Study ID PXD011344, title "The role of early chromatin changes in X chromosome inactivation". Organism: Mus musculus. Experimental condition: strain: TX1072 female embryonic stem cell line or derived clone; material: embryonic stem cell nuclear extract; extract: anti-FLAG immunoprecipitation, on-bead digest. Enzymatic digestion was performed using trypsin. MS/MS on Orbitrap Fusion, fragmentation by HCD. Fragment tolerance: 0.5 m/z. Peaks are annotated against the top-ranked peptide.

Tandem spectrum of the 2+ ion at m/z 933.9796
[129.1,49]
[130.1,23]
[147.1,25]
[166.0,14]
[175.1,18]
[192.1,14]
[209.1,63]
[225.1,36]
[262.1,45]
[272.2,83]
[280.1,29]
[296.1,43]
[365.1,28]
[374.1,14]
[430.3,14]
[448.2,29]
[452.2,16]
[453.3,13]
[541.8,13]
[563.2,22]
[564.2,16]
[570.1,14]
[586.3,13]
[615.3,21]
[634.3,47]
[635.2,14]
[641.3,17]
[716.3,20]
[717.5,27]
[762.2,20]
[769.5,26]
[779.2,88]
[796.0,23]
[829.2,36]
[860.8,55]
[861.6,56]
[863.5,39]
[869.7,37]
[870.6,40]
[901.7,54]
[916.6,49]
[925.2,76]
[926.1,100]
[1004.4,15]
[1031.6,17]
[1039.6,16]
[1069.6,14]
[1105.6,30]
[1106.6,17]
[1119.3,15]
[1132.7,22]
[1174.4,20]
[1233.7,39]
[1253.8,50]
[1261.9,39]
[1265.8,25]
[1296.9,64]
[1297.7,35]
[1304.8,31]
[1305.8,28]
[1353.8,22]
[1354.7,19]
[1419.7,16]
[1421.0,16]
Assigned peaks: 147.1 [y1], 262.1 [y2], 716.3 [y6], 863.5 [y7], 1105.6 [y9], 1233.7 [y10], 1304.8 [y11], 1419.7 [y12], 779.2 [y13^2+], 448.2 [b3], 563.2 [b4], 634.3 [b5], 1004.4 [b8], 129.1 [y1-18], 641.3 [y5-18], 430.3 [b3-18], 860.8 [y14^2+ or b14^2+], 925.2 [precursor-18^2+], 635.2 [b5 M+1], 1106.6 [y9 M+1], 1305.8 [y11 M+1]
Top candidate: FYHDAKEIFGRIQDK
Match probability: 0.99
Theoretical neutral mass: 1865.9424 Da; Mass error: +1.2 ppm; Explained intensity: 35%; Cleavages seen: 9 of 14; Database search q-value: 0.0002; Protein: Spectrin beta chain, non-erythrocytic 1 (Sptbn1, Q62261); Protein positions: 1810-1824; Protein's organism: Mus musculus; Order not shown by the fragments: F1-Y2, E7-I8, G10-Q13